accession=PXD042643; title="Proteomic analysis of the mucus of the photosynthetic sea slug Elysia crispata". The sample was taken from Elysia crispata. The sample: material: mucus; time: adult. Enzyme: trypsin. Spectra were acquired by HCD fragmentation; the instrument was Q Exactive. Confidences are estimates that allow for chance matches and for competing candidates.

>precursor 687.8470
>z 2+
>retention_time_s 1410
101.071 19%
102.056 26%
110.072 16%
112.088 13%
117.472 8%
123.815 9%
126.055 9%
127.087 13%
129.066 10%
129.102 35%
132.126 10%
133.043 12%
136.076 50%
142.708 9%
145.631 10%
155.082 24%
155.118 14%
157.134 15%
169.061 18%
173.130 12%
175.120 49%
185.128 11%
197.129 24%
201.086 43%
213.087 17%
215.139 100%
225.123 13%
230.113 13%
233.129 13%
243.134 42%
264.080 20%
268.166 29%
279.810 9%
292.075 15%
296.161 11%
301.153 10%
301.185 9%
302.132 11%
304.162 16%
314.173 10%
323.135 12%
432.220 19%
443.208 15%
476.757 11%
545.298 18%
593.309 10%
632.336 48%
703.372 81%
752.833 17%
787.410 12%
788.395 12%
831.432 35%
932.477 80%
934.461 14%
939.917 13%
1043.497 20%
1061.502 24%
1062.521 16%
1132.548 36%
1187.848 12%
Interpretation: ELAETQASLQER (firm, 99%)
Modified residues: none
Theoretical neutral mass: 1373.6787 Da
Matched intensity: 60%
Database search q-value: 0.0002
Protein match: FERM domain-containing protein (RRG08_004737, A0AAE1AKJ3)
Position in protein: 407-418
Precursor neutral mass: 1373.679 Da
Residues the ladder does not order: E1-L2
Identified fragments: 101.071 = immonium Q; 102.056 = a1; 112.088 = immonium R-NH3; 157.134 = int LA-CO; 175.120 = y1; 185.128 = int LA; 201.086 = int AE; 215.139 = a2; 225.123 = b2-H2O; 230.113 = int TQ; 243.134 = b2; 296.161 = b3-H2O; 301.153 = int TQA; 302.132 = int AET; 304.162 = y2; 314.173 = b3; 432.220 = y3; 443.208 = b4; 545.298 = y4; 632.336 = y5; 703.372 = y6; 831.432 = y7; 932.477 = y8; 1043.497 = y9-H2O; 1061.502 = y9; 1132.548 = y10